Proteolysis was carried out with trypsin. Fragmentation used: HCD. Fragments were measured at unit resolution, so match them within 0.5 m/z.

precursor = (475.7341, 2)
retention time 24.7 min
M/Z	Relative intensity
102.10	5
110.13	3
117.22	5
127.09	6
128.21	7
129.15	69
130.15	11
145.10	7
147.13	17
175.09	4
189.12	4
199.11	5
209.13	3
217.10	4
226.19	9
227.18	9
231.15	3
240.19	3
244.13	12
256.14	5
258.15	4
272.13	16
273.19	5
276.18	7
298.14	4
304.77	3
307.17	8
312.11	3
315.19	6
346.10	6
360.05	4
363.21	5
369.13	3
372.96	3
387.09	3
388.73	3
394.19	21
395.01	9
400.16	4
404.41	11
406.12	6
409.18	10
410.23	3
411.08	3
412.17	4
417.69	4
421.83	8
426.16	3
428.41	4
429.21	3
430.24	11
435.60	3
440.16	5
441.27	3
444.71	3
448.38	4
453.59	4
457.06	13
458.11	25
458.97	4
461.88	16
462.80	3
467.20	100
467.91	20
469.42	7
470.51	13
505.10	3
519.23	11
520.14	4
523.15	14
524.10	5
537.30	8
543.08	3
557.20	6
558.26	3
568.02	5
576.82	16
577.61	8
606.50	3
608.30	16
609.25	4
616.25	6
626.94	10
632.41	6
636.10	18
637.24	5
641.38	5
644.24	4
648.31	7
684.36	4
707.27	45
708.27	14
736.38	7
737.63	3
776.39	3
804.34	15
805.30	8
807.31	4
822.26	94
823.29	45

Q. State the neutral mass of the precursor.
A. It comes to 949.454 Da, via (m/z − 1.00728) × 2.

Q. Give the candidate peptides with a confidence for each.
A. KDALESC(cam)K - very high, 99%

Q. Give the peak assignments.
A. 147.13 is y1, 307.17 is y2, 394.19 is y3, 523.15 is y4, 707.27 is y6, 822.26 is y7, 244.13 is b2, 315.19 is b3, 557.20 is b5, 644.24 is b6, 804.34 is b7, 129.15 is y1-H2O, 226.19 is b2-H2O, 227.18 is b2-NH3, 298.14 is b3-NH3, 524.10 is y4+i, 708.27 is y6+i, 823.29 is y7+i

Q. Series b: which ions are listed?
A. b2, b3, b5, b6 and b7.

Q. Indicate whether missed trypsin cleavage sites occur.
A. Yes: after K1 (1 in all).

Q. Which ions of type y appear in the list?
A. y1, y2, y3, y4, y6 and y7.